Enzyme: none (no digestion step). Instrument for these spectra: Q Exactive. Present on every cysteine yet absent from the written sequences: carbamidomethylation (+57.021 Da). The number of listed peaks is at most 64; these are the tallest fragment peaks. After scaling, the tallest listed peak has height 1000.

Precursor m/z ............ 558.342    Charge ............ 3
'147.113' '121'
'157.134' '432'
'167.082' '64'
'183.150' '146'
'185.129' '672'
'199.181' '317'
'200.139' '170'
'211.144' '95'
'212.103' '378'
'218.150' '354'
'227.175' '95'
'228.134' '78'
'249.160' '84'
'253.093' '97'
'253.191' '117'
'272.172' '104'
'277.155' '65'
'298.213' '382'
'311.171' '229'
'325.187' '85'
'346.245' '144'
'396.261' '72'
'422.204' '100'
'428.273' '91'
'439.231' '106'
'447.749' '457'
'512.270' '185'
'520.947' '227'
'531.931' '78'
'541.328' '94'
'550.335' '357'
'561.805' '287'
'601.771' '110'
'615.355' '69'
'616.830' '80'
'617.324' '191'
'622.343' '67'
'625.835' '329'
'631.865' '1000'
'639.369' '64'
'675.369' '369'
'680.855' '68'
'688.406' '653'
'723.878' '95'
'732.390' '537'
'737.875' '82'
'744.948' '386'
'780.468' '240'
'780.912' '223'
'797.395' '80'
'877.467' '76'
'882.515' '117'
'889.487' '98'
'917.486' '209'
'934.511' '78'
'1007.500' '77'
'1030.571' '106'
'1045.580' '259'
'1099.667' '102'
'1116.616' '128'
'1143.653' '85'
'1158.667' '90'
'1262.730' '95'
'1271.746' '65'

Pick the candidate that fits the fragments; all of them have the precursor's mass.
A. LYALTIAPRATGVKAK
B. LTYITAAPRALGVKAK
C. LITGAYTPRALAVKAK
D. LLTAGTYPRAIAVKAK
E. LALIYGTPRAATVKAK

It is E, LALIYGTPRAATVKAK.

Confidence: 99%
Peaks accounted for: 147.113 y_1, 157.134 a_2, 185.129 b_2, 199.181 int. LI-28, 200.139 y_2-18, 218.150 y_2, 227.175 int. LI, 249.160 int. IY-28, 277.155 int. IY, 298.213 b_3, 346.245 y_3, 541.328 y_11-18^2, 550.335 y_11^2, 631.865 y_12^2, 688.406 y_13^2, 744.948 y_14^2, 780.468 y_15^2, 1099.667 y_11, 1262.730 y_12